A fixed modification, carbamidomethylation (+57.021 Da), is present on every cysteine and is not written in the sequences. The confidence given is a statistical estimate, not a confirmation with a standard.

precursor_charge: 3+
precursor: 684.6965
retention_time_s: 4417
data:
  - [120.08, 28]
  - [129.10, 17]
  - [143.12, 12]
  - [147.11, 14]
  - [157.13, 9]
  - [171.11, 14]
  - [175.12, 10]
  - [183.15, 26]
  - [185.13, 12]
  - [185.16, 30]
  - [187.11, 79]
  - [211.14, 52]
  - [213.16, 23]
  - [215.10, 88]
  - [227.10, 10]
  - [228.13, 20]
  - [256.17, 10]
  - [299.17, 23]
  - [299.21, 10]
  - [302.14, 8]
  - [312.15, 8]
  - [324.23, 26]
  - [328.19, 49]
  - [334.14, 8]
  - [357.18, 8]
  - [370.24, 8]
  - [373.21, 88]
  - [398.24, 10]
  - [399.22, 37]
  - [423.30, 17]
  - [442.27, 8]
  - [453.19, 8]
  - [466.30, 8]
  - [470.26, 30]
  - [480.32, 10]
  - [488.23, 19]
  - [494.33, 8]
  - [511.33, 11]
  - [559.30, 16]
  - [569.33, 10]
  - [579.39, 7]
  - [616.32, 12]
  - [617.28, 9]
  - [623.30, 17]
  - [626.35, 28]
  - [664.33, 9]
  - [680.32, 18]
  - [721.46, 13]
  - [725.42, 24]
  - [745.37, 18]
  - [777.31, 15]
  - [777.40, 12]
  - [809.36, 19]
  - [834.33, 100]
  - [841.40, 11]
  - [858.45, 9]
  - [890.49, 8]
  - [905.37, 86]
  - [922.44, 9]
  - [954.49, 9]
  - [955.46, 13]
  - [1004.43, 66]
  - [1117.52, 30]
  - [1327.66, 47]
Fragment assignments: 129.10 is y1-H2O+, 143.12 is int(AV-CO), 147.11 is y1+, 157.13 is int(LA-CO), 171.11 is int(AV), 183.15 is int(PL-CO), 185.13 is int(LA), 185.16 is int(VL-CO), 187.11 is y3++, 211.14 is int(PL), 213.16 is int(VL), 215.10 is b2+, 227.10 is int(PE), 228.13 is int(AVG), 256.17 is int(LAA), 299.17 is int(AAVG), 324.23 is int(PLI), 328.19 is b3+, 373.21 is y3+, 399.22 is b4+, 423.30 is int(VPLI), 442.27 is a5+, 470.26 is b5+, 488.23 is y4+, 494.33 is int(PLIVA), 569.33 is b6+, 617.28 is y5+, 626.35 is b7+, 664.33 is y12++, 725.42 is b8+, 777.31 is y6+, 834.33 is y7+, 905.37 is y8+, 1004.43 is y9+, 1117.52 is y10+, 1327.66 is y12+
Peptide matches:
* DVLAAVGVPLIVAGCEDPEK, very strong
Calculated monoisotopic mass: 2051.0609 Da
Precursor error: +3.3 ppm
Probably mixed in: SDVINQINNVLAFPGM[+15.9949]FR [z=3] - 175.12 is y1+, 302.14 is b3+, 623.30 is y5+, 841.40 is y7+, 954.49 is y8+

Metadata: The digesting enzyme was trypsin. Instrument: Orbitrap Exploris 480 (fragmentation by HCD).